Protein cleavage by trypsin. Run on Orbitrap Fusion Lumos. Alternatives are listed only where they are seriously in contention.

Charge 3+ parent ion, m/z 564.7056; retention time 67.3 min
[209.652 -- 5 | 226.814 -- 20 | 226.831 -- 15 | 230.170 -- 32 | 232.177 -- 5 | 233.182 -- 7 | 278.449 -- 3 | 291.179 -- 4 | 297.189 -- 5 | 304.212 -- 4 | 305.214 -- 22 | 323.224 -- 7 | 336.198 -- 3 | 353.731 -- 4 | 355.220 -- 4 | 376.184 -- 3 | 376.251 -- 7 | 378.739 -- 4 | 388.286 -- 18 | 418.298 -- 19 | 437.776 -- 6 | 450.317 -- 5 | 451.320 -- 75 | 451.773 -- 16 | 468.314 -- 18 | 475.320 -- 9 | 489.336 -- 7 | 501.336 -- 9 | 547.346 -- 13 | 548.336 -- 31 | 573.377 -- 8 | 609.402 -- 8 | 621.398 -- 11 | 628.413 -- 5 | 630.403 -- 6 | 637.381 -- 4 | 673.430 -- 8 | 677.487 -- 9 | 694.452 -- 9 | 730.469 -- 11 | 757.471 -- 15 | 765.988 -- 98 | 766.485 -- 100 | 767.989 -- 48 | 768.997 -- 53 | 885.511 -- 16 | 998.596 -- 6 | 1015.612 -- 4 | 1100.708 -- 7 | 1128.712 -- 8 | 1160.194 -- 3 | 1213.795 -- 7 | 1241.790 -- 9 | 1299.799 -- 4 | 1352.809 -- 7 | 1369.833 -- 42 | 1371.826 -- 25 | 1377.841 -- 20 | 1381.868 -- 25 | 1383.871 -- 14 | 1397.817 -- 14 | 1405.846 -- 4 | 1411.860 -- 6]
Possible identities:
#1 (tmtpro)-ALRQELLLK(tmtpro) 99%
Elemental formula: C65[13C]14H140N16[15N]4O19
Calculated monoisotopic mass: 1691.0955 Da
Error: -0.3 ppm
Matched intensity: 22%
Bonds covered: 7 of 8
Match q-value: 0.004
Order not fixed by the main ion series: Q4-E5
Fragment annotation: 305.214 -> tag ion, 323.224 -> b3++, 376.251 -> b1, 378.739 -> b4-NH3++, 451.320 -> y1, 451.773 -> b5++, 489.336 -> b2, 621.398 -> b8++, 628.413 -> b3-NH3, 677.487 -> y3, 885.511 -> b5-NH3, 998.596 -> b6-NH3, 1015.612 -> b6, 1100.708 -> a7, 1128.712 -> b7, 1213.795 -> a8, 1241.790 -> b8